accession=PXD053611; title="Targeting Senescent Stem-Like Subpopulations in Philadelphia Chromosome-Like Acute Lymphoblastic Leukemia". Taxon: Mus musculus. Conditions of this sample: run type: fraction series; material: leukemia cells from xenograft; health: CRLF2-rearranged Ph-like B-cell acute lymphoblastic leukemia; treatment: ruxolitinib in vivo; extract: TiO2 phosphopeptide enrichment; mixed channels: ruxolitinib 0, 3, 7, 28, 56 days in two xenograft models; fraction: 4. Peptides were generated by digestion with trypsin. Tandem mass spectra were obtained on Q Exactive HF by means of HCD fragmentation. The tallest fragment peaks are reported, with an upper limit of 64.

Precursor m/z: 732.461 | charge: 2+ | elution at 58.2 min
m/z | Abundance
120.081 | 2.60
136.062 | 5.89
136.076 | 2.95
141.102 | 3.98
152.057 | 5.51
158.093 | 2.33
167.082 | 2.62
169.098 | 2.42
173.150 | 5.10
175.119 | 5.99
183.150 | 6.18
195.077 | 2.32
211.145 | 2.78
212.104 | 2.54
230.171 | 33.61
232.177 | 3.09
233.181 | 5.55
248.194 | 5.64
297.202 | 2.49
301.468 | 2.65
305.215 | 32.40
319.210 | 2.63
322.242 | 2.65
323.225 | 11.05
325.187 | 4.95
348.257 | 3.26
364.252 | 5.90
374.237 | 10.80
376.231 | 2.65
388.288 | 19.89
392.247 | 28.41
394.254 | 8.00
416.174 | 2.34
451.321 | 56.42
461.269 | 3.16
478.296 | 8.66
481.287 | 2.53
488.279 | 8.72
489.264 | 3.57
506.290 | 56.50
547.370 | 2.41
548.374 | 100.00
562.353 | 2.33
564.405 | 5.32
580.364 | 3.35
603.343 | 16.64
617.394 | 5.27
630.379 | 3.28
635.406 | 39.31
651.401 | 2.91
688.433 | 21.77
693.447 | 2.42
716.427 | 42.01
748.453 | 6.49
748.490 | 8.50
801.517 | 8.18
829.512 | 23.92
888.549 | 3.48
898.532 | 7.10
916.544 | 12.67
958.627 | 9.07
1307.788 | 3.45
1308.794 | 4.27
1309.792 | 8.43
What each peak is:
y1 +K(tmtpro) 451.321
y2 +P 548.374
y3 +S 635.406
y4 +L 748.490
y6 +PL 958.627
b1 +(tmtpro)-S 392.247
b2 +N 506.290
b3 +P 603.343
b4 +L 716.427
b5 +L 829.512
b6 +S 916.544
y3-H2O 617.394
b2-H2O 488.279
b2-NH3 489.264
b6-H2O 898.532
a1 364.252
a2 478.296
a4 688.433
a5 801.517
a6 888.549
int(PL-CO) 183.150
int(PL) 211.145
int(NP) 212.104
int(NPL) 325.187
tag ion 305.215
Peptide call: (tmtpro)-SNPLLSPK(tmtpro) (99%)
PTMs: a TMTpro tag on the N-terminus and a TMTpro tag on K8
Formula: C54[13C]14H116N12[15N]4O18
Calculated monoisotopic mass: 1462.9005 Da
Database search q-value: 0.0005
Protein: Proliferation marker protein Ki-67 (Mki67, E9PVX6)
Position in protein: 2929-2936
Order taken from the database: none